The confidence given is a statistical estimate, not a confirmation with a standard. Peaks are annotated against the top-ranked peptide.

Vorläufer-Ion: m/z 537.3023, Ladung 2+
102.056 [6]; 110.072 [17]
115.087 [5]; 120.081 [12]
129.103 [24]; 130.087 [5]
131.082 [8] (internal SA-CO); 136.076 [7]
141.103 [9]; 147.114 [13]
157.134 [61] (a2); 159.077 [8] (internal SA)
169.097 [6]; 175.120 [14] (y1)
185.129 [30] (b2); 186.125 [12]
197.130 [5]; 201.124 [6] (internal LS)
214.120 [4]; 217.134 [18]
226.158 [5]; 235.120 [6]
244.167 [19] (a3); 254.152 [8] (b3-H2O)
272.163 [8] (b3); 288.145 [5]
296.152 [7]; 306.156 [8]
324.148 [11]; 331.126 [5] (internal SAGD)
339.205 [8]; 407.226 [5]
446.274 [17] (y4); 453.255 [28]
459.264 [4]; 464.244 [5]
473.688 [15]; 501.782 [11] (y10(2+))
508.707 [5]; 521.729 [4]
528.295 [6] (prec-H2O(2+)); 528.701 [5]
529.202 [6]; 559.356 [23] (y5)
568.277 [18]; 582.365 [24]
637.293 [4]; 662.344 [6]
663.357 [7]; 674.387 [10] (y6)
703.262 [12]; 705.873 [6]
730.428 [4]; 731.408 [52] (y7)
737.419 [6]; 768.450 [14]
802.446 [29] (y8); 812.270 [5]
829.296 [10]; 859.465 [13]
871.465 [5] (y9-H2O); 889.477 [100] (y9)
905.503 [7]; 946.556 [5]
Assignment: ALSAGDISLAR
Certainty: 0.99
Mods: none
Chemical formula: C45H80N14O16
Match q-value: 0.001
Observed mass: 1072.590 Da

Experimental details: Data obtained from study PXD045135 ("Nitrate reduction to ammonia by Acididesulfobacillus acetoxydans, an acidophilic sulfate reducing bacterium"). Sample origin: Acididesulfobacillus acetoxydans. The sample: strain: DSM 29876; material: cells; medium: anoxic basal medium with glycerol and yeast extract; time: mid-exponential phase; treatment: sulfate as electron acceptor (20 mM sulfate). Protein digestion was performed with trypsin. Mass spectrometer: Orbitrap Exploris 480. Fragmentation method: HCD.